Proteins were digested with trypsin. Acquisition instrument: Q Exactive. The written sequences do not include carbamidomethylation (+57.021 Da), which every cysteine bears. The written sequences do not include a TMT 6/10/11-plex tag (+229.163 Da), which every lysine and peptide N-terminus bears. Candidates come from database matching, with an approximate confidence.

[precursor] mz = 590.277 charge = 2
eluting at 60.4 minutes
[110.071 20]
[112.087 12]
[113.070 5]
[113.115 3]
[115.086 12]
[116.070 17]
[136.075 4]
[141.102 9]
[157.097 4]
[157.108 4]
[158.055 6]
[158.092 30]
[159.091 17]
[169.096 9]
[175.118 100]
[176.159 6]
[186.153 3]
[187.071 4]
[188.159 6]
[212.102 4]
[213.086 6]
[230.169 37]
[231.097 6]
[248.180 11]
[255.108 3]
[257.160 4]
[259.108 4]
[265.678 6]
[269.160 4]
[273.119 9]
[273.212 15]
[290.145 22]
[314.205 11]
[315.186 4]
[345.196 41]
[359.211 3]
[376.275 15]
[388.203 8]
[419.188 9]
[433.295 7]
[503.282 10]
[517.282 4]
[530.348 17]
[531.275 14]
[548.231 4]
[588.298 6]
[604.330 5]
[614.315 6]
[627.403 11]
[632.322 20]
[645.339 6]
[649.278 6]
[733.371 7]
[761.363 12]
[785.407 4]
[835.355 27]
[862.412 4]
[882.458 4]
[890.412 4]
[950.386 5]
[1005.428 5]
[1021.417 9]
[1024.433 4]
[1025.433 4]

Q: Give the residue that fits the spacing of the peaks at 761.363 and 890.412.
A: A gap of 129.049 fits glutamate (E), residue mass 129.043.

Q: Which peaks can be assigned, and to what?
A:
  175.12 y1 +R
  290.15 y2 +D
  419.19 y3 +E
  548.23 y4 +E
  649.28 y5 +T
  835.36 y6 +W
  345.20 b1 +D
  531.28 b2 +W
  632.32 b3 +T
  761.36 b4 +E
  890.41 b5 +E
  1005.43 b6 +D
  157.11 y1-18
  158.09 y1-17
  273.12 y2-17
  614.32 b3-18
  503.28 a2
  604.33 a3
  733.37 a4
  862.41 a5
  213.09 int. TE-18
  231.10 int. TE
  112.09 R-17 immonium
  159.09 W immonium
  230.17 intact tag

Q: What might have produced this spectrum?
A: DWTEEDR [almost certain]

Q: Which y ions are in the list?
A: y1, y2, y3, y4, y5 and y6.

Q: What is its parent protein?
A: MICAL-like protein 1 (MICALL1, Q8N3F8), residues 772 to 778.

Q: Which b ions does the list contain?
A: b1, b2, b3, b4, b5 and b6.

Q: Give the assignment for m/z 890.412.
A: The identity of the m/z 890.412 peak is b5: the first 5 residues (DWTEE), charge 1+.